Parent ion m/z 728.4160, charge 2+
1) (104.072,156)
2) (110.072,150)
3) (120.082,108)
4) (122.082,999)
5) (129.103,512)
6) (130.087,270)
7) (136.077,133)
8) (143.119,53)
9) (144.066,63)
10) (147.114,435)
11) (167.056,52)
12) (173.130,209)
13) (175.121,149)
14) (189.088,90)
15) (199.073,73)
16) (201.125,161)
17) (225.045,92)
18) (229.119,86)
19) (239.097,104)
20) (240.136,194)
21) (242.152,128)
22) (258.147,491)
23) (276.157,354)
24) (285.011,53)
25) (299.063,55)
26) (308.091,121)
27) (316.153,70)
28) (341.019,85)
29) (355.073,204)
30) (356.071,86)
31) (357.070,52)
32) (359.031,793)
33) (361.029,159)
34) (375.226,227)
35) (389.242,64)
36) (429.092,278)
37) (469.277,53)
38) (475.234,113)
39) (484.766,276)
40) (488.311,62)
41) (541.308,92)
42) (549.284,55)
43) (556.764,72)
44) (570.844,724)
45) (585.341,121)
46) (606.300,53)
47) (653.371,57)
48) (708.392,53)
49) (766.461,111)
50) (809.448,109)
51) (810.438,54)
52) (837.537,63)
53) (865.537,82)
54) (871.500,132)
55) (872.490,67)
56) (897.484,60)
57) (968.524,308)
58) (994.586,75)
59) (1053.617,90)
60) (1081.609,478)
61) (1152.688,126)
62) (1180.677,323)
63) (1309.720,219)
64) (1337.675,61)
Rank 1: SLDLRPTNALVEK [99%]
Calculated monoisotopic mass: 1454.8093 Da
Mass error: +5.6 ppm
Order not shown by the fragments: S1-L2, L4-R5, P6-N8
Annotation: 129.10 y1-H2O+, 130.09 y1-NH3+, 147.11 y1+, 173.13 a2+, 201.13 b2+, 229.12 internal LD, 258.15 y2-H2O+, 276.16 y2+, 316.15 b3+, 375.23 y3+, 484.77 b9++, 488.31 y4+, 541.31 b10++, 570.84 y10++, 585.34 b5+, 871.50 y8+, 897.48 b8+, 968.52 b9+, 1053.62 a10+, 1081.61 b10+, 1152.69 a11+, 1180.68 b11+, 1309.72 b12+

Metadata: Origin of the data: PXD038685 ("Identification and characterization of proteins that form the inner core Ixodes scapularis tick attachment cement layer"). Organisms in this study: Ixodes scapularis and Oryctolagus cuniculus. The sample: extract: urea protein extract, trypsin digest. Peptides were generated by digestion with trypsin. Instrument for these spectra: Q Exactive HF.